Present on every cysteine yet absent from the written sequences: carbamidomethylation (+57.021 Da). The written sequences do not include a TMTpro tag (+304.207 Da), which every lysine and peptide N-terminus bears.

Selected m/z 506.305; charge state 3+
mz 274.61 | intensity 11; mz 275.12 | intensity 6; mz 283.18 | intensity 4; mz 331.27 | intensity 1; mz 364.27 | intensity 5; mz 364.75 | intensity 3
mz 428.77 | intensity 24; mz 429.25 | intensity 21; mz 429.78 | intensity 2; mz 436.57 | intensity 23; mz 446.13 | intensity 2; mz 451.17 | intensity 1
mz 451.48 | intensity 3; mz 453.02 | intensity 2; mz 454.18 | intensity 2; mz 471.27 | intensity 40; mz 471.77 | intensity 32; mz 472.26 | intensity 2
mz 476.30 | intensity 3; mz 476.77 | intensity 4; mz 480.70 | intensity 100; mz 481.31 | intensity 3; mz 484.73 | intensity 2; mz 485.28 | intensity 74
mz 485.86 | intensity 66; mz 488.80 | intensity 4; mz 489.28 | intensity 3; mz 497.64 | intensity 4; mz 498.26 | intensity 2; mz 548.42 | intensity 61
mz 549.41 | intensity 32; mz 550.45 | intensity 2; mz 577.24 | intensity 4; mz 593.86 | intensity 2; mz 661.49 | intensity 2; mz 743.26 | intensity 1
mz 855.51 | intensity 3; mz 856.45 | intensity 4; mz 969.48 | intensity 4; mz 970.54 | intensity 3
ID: VHADEIPK, very strong
Modifications: only the fixed ones
Formula: C56[13C]14H115N13[15N]4O19
Calculated monoisotopic mass: 1515.8906 Da
Explained intensity: 34%
Bonds covered: 5 of 7
Protein: Secreted protein (KY5_3790c, A0A291QB71)
Position in protein: 185-192
Organism: Streptomyces formicae
Neutral mass: 1515.893 Da
Residues whose order the peaks leave open: V1-H2, A3-D4
Annotated peaks: y2(2+) 274.61; b4(2+) 364.27; b5(2+) 428.77; y1 451.48; b6-H2O(2+) 476.30; b6(2+) 485.28; y6(2+) 488.80; y2 548.42; y3 661.49; b5 856.45; b6 969.48

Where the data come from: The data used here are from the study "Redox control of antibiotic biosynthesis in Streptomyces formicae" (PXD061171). Material from Streptomyces formicae was analysed. Proteins were subjected to digestion with trypsin. Instrument used: Orbitrap Eclipse. Fragmentation used: CID. Fragment masses are of low resolution, good to about 0.5 m/z.